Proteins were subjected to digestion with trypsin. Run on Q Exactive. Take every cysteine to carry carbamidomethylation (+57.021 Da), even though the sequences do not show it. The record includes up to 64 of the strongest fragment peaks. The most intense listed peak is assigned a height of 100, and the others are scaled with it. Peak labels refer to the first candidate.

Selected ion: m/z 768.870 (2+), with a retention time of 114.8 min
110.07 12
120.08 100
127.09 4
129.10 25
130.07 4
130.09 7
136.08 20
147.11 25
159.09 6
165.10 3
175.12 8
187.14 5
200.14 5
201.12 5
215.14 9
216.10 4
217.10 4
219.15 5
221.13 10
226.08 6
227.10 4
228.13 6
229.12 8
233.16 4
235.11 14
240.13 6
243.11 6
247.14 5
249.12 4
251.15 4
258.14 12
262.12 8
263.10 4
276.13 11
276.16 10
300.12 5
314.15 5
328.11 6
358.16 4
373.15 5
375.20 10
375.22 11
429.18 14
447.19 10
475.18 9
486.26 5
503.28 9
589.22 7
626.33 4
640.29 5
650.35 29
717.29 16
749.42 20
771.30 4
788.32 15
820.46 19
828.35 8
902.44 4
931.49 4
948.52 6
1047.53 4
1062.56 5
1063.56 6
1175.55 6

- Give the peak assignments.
  120.08: Imm-F; 129.10: y1-H2O; 130.09: y1-NH3; 147.11: y1; 200.14: int QV-CO; 201.12: int VE-CO; 219.15: int VF-CO; 221.13: int TF-CO; 228.13: int QV; 229.12: int VE; 243.11: int NQ; 247.14: int VF; 249.12: int TF; 258.14: y2-H2O; 262.12: int FN; 276.13: int FQ; 276.16: y2; 300.12: a3; 314.15: int NQA; 328.11: b3; 375.20: int VFQ; 375.22: y3; 447.19: a4; 475.18: b4; 486.26: y4-NH3; 503.28: y4; 589.22: b5; 650.35: y5; 717.29: b6; 749.42: y6; 771.30: b7-NH3; 788.32: b7; 820.46: y7; 931.49: y8-NH3; 948.52: y8; 1062.56: y9; 1063.56: y9 13C

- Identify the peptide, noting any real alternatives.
  1) [Gln->pyro-Glu]-QDTFNQAVFQVEK 99%

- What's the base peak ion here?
  For m/z 120.08, the assignment is Imm-F: the immonium ion of phenylalanine.

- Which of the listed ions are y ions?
  y1, y2, y3, y4, y5, y6, y7, y8 and y9.

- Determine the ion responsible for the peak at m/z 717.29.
  That's b6 at m/z 717.29, in other words the first 6 residues (QDTFNQ), charge 1+.